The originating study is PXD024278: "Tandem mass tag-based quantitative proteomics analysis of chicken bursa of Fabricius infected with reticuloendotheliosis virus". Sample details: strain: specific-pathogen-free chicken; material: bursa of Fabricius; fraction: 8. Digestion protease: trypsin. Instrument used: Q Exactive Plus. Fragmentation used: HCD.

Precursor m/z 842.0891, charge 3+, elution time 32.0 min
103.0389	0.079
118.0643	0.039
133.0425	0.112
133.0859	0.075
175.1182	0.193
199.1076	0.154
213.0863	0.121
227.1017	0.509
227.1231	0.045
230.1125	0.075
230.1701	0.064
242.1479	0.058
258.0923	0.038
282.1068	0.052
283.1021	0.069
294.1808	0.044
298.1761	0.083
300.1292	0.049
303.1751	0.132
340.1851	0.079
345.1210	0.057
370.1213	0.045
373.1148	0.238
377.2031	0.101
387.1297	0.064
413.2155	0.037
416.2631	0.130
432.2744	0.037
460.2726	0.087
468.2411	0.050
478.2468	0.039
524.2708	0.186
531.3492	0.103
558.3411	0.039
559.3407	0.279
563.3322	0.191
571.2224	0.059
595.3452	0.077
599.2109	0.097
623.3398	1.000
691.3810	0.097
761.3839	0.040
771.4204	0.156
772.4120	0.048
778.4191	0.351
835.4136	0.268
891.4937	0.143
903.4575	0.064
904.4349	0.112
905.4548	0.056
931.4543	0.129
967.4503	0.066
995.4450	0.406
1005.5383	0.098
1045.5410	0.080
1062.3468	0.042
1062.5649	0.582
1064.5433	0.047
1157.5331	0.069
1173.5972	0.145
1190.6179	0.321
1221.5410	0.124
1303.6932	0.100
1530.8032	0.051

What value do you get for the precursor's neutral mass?
A neutral mass of 2523.245 Da follows from (m/z − 1.00728) × 3.

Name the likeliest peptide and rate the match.
[TMT6plex]-M[Oxidation]FVPDC[Carbamidomethyl]PELQGNLSQFLQR
Assignment confidence: 99%

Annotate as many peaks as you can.
mz,ion
175.1182,y1 +R
303.1751,y2 +Q
416.2631,y3 +L
563.3322,y4 +F
691.3810,y5 +Q
778.4191,y6 +S
891.4937,y7 +L
1005.5383,y8 +N
1062.5649,y9 +G
1190.6179,y10 +Q
1303.6932,y11 +L
377.2031,b1 +[TMT6plex]-M[Oxidation]
524.2708,b2 +F
623.3398,b3 +V
835.4136,b5 +PD
995.4450,b6 +C[Carbamidomethyl]
1221.5410,b8 +PE
761.3839,y6-NH3
1045.5410,y9-NH3
1173.5972,y10-NH3
460.2726,b2-CH4SO
559.3407,b3-CH4SO
771.4204,b5-CH4SO
931.4543,b6-CH4SO
595.3452,a3
967.4503,a6
199.1076,internal PE-CO
213.0863,internal PD
227.1017,internal PE
242.1479,internal LQ
300.1292,internal QGN
340.1851,internal PEL
373.1148,internal PDC[Carbamidomethyl]
387.1297,internal C[Carbamidomethyl]PE
468.2411,internal PELQ
599.2109,internal PDC[Carbamidomethyl]PE
133.0425,imm C(cam)
230.1701,tag ion

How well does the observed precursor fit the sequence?
Expected m/z 842.0890; deviation +0.1 ppm.

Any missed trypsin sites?
No, none.

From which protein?
Glutathione S-transferase 2 (GSTM2, P20136), residues 169 to 187.